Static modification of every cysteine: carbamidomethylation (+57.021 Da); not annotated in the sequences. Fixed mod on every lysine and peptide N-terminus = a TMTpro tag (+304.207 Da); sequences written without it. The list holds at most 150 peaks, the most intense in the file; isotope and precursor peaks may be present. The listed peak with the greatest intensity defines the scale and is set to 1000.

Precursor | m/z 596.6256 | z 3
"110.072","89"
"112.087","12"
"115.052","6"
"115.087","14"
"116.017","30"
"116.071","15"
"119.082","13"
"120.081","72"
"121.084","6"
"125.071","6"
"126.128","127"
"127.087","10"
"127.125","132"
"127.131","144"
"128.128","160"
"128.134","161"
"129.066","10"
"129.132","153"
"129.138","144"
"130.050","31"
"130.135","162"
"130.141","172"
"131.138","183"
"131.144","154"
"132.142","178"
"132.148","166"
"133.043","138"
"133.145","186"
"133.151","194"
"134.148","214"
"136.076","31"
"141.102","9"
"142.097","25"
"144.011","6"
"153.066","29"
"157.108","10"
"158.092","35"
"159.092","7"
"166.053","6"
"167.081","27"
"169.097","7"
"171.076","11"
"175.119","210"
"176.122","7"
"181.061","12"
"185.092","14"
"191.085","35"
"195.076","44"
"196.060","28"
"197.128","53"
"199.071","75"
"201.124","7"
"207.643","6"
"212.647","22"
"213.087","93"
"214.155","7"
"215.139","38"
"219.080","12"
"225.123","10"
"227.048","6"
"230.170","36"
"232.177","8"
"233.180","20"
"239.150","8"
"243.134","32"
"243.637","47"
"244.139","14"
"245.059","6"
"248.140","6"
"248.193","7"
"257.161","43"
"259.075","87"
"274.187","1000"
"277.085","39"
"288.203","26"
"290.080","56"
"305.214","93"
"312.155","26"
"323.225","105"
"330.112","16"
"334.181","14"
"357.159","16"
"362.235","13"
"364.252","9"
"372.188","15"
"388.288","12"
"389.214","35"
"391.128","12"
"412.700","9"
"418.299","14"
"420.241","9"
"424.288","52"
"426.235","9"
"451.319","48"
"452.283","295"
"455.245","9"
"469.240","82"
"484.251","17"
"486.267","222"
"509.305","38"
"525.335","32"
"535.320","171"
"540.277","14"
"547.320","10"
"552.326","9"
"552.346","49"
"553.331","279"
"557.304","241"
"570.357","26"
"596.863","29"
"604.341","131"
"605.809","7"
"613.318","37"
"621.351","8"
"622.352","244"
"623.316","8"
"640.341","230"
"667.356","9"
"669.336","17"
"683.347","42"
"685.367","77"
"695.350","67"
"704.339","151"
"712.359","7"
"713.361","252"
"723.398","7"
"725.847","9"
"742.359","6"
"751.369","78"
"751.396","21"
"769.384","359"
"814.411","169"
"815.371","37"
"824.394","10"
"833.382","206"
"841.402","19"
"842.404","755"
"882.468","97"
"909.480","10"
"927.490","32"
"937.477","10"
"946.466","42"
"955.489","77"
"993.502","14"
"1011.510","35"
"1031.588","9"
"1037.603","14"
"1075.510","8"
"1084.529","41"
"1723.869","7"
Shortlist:
1. FTCEIEM[Oxidation]APDVR [99%]
Modifications: oxidation on M7
Precursor error: -0.3 ppm
Matched intensity: 82%
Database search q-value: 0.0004
Taxon: Python bivittatus
Precursor neutral mass: 1786.855 Da
Order taken from the database: none
Peak assignments: y1 = 175.12 | y2 = 274.19 | y3 = 389.21 | y4 = 486.27 | y4++ = 243.64 | y5 = 557.30 | y6 = 704.34 | y7 = 833.38 | y8 = 946.47 | y9 = 1075.51 | b1 = 452.28 | b2 = 553.33 | b3 = 713.36 | b4 = 842.40 | b5 = 955.49 | b6 = 1084.53 | y1-H2O = 157.11 | y1-NH3 = 158.09 | y2-NH3 = 257.16 | y3-NH3 = 372.19 | y4-NH3 = 469.24 | y5-NH3 = 540.28 | y6-CH4SO = 640.34 | y7-CH4SO = 769.38 | y7-H2O = 815.37 | y8-CH4SO = 882.47 | y9-CH4SO = 1011.51 | b2-H2O = 535.32 | b3-H2O = 695.35 | b4-H2O = 824.39 | b5-H2O = 937.48 | a1 = 424.29 | a2 = 525.34 | a3 = 685.37 | a4 = 814.41 | a5 = 927.49 | int(AP-CO) = 141.10 | int(AP) = 169.10 | int(PD-CO) = 185.09 | int(M[Oxidation]A-CO) = 191.09 | int(PD) = 213.09 | int(EI-CO) = 215.14 | int(M[Oxidation]A) = 219.08 | int(EI-H2O) = 225.12 | int(EI) = 243.13 | int(EM[Oxidation]-H2O) = 259.08 | int(EM[Oxidation]) = 277.09 | int(CE) = 290.08 | int(PDV) = 312.16 | int(TCE) = 391.13 | immonium R-NH3 = 112.09 | immonium F = 120.08 | immonium C(cam) = 133.04 | whole tag = 305.21 | tag reporter = 126.13 | tag reporter = 127.13 | tag reporter = 127.13 | tag reporter = 128.13 | tag reporter = 128.13 | tag reporter = 129.13 | tag reporter = 129.14 | tag reporter = 130.14 | tag reporter = 130.14 | tag reporter = 131.14 | tag reporter = 131.14 | tag reporter = 132.14 | tag reporter = 132.15 | tag reporter = 133.15 | tag reporter = 133.15 | tag reporter = 134.15 | immonium F isotope = 121.08 | y1 isotope = 176.12 | y4++ isotope = 244.14

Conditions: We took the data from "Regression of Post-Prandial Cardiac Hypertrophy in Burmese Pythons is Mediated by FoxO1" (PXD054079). The sample under study is from Python bivittatus. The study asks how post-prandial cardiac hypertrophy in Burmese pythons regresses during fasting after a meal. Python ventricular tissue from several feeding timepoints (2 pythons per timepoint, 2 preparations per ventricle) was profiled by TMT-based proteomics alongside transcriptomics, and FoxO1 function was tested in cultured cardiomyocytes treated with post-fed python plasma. Protease used: trypsin. Instrument for these spectra: Q Exactive HF-X. Fragment peaks have been charge-reduced to 1+ wherever their charge could be determined.